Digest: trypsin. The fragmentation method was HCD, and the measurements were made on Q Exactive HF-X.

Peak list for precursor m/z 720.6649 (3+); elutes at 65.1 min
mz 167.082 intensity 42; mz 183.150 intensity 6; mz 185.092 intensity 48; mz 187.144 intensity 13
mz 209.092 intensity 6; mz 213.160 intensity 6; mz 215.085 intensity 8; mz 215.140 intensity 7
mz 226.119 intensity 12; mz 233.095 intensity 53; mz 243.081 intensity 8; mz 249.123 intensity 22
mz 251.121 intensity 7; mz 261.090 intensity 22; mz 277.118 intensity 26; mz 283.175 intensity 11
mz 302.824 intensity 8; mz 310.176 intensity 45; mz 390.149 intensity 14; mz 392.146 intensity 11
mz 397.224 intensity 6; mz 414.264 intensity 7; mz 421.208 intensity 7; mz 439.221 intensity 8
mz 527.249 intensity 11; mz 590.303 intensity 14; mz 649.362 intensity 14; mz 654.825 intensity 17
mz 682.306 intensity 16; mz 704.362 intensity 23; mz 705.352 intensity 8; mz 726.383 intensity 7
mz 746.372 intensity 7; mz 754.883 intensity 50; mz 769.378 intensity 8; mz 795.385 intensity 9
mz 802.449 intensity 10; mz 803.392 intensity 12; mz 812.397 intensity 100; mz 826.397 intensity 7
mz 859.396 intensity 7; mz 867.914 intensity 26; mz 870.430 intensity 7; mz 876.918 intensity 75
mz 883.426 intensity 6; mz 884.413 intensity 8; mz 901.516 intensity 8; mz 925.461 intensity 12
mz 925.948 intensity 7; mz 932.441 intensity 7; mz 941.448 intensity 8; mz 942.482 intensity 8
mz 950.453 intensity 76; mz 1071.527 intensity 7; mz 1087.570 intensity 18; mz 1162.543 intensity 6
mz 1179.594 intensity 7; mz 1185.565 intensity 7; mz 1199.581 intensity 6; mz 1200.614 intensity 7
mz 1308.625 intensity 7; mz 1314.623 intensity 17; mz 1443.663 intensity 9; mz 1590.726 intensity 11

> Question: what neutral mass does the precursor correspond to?
Evaluating 3 × (m/z − 1.00728) gives 2158.973 Da.

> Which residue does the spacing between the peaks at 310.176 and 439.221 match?
Observed 129.045, residue mass 129.043, matched to glutamate (E).

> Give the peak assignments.
m/z 310.18: y2
m/z 439.22: y3
m/z 682.31: y5
m/z 795.39: y6
m/z 1179.59: y9
m/z 590.30: y9++
m/z 654.83: y10++
m/z 704.36: y11++
m/z 754.88: y12++
m/z 812.40: y13++
m/z 876.92: y14++
m/z 950.45: y15++
m/z 261.09: b2
m/z 421.21: y3-H2O
m/z 746.37: y12-NH3++
m/z 803.39: y13-H2O++
m/z 867.91: y14-H2O++
m/z 941.45: y15-H2O++
m/z 243.08: b2-H2O
m/z 390.15: b3-H2O
m/z 233.10: a2
m/z 213.16: int. VI
m/z 249.12: int. FE-CO
m/z 277.12: int. FE
m/z 392.15: int. FED

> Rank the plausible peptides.
EMFEDTVEERVINEEYK
Match confidence: 99%

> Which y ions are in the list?
y2, y3, y5, y6, y9, y10, y11, y12, y13, y14 and y15.

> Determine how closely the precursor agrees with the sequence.
theoretical_mz=720.6649; error=0.0 ppm.

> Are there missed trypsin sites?
1 in total, after R10.